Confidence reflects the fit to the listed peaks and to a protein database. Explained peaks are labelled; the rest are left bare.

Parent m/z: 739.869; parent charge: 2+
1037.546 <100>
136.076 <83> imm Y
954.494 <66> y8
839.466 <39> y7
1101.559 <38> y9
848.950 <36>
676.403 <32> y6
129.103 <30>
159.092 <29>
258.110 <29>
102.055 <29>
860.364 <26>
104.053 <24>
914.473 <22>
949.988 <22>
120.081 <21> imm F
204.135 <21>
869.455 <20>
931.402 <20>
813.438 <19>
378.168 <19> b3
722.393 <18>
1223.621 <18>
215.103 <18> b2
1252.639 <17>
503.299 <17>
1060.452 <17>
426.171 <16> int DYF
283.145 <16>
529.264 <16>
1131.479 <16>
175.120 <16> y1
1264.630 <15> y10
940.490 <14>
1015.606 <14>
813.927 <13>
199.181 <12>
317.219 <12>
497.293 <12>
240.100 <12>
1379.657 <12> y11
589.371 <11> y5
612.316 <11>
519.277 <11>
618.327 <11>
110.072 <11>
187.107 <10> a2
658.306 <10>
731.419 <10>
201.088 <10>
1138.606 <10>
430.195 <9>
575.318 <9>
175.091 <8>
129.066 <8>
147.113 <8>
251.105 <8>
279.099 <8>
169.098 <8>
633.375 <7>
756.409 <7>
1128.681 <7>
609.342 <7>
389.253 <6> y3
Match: VDYFDYSSLLTR (near certain)
PTMs: none
Monoisotopic mass: 1477.7089 Da
Intensity explained: 33%
Bonds covered: 9 of 11
Source protein: Translation initiation factor 2 subunit beta (eif2b, Q6M0H3)
Residues: 2-13
Taxon: Methanococcus maripaludis
Neutral mass: 1477.723 Da
Residues the ladder does not order: S8-L9, L10-T11

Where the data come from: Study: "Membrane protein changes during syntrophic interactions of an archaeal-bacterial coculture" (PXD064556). Species in the dataset: Nitratidesulfovibrio vulgaris str. Hildenborough and Methanococcus maripaludis S2. Recorded for this sample: material: whole cells; medium: CCMA medium, anaerobic, 37 °C; time: stationary phase. Proteolytic enzyme: trypsin. Spectra from Orbitrap Exploris 480, fragmentation method HCD.